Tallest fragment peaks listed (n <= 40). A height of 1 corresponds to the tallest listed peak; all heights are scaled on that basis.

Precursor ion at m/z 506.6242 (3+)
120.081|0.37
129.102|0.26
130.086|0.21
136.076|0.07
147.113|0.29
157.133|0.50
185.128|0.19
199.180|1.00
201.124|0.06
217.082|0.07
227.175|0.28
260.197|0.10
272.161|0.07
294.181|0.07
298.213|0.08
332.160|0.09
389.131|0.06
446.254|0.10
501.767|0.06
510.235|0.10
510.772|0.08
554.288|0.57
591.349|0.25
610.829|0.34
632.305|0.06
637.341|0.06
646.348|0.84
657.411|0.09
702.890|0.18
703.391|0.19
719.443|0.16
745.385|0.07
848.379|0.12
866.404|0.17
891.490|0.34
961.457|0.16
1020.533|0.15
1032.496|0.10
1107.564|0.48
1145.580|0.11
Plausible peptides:
- LLALSEGDKPYAIK | high, 99%
Calculated monoisotopic mass: 1516.8501 Da; Precursor error: +0.4 ppm; Cleavages seen: 10 of 13; Residues the ladder does not order: G7-D8, P10-A12
Peak annotations:
y1 +K	147.113
y2 +I	260.197
y5 +PYA	591.349
y6 +K	719.443
y8 +GD	891.490
y8 2+	446.254
y9 +E	1020.533
y9 2+	510.772
y10 +S	1107.564
y10 2+	554.288
y11 2+ +L	610.829
y12 2+ +A	646.348
y13 2+ +L	702.890
b2 +LL	227.175
b3 +A	298.213
y1-H2O	129.102
y1-NH3	130.086
y9-H2O 2+	501.767
y12-H2O 2+	637.341
a2	199.180
int LA-CO	157.133
int LA	185.128
int LS	201.124
int SE	217.082
int ALS	272.161
int PYA	332.160
int SEGD	389.131
Imm-Y	136.076
y13 2+ isotope	703.391

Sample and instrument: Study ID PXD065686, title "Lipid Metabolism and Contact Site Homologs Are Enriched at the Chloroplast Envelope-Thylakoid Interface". Sample origin: Lathyrus oleraceus. Recorded for this sample: material: chloroplast membrane fraction; extract: sucrose gradient membrane fraction, in-gel tryptic digest. The sample was digested using trypsin. Mass spectrometer: Orbitrap Eclipse.